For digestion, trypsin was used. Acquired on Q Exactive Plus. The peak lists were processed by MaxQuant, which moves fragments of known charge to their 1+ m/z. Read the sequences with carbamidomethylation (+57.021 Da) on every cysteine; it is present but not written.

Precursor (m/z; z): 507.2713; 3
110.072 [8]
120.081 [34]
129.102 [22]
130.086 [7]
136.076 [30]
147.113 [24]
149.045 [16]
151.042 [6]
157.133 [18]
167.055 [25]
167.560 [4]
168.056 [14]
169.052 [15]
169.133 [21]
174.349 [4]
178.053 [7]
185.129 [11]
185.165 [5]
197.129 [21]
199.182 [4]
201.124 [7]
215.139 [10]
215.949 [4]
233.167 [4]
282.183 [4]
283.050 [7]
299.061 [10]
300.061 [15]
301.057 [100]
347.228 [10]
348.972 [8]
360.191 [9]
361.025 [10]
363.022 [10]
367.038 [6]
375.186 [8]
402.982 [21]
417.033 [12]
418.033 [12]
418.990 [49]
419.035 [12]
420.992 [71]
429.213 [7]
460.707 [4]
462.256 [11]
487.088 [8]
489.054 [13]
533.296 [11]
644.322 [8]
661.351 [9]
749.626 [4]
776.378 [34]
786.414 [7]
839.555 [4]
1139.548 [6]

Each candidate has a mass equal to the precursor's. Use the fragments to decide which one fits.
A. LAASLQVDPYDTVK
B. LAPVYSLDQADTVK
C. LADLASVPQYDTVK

LAPVYSLDQADTVK, candidate B.

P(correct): 99%
What each peak is:
m/z 129.10: y1-H2O
m/z 130.09: y1-NH3
m/z 136.08: Imm-Y
m/z 147.11: y1
m/z 157.13: a2
m/z 185.13: b2
m/z 282.18: b3
m/z 347.23: y3
m/z 360.19: PVY internal
m/z 462.26: y4
m/z 533.30: y5
m/z 644.32: y6-NH3
m/z 661.35: y6
m/z 776.38: y7
m/z 1139.55: y10